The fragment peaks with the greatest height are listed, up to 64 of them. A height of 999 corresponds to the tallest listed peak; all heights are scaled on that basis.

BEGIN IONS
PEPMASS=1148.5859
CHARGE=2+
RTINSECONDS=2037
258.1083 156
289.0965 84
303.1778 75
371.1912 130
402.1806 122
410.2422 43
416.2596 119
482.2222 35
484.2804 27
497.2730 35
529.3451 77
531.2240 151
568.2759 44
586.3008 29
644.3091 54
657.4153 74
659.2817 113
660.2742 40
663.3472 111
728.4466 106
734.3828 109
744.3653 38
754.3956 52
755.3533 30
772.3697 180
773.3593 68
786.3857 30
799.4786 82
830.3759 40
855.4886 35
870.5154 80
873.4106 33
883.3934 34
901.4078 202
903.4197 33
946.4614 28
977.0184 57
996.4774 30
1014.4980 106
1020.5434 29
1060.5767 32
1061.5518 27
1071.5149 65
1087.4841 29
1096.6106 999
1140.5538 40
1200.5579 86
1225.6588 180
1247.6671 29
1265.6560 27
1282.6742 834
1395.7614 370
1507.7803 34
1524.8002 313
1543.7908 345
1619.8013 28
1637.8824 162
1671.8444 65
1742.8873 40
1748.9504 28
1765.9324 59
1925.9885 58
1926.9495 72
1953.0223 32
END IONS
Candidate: DAALC(+57.02)QLELGEPEAAAQLLQR
Reliability: 99%
Other contenders: none
Error: +1.9 ppm
Cleavages seen: 15 of 20
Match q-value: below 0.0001
Assignments: 258.1083 [b3] | 289.0965 [int. C(+57.02)Q] | 303.1778 [y2] | 371.1912 [b4] | 402.1806 [int. LC(+57.02)Q] | 416.2596 [y3] | 484.2804 [int. QLEL] | 529.3451 [y4] | 531.2240 [b5] | 568.2759 [int. PEAAAQ] | 659.2817 [b6] | 728.4466 [y6] | 754.3956 [y14-NH3^2] | 772.3697 [b7] | 799.4786 [y7] | 870.5154 [y8] | 873.4106 [a8] | 883.3934 [b8-H2O] | 901.4078 [b8] | 996.4774 [b9-H2O] | 1014.4980 [b9] | 1071.5149 [b10] | 1096.6106 [y10] | 1200.5579 [b11] | 1225.6588 [y11] | 1265.6560 [y12-NH3] | 1282.6742 [y12] | 1395.7614 [y13] | 1507.7803 [y14-NH3] | 1524.8002 [y14] | 1637.8824 [y15] | 1765.9324 [y16] | 1925.9885 [y17]

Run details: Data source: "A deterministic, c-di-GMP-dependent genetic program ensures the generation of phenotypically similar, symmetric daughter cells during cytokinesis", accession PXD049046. Sample: Myxococcus xanthus. Recorded for this sample: material: cells; treatment: biotin 100 µM and cephalexin 35 µg/ml; time: 4 h; medium: 1% CTT liquid medium; extract: streptavidin enrichment of biotinylated proteins, on-bead tryptic digest. The protein sample was treated with trypsin for digestion. Fragment spectra were generated by HCD and measured on Orbitrap Exploris 480.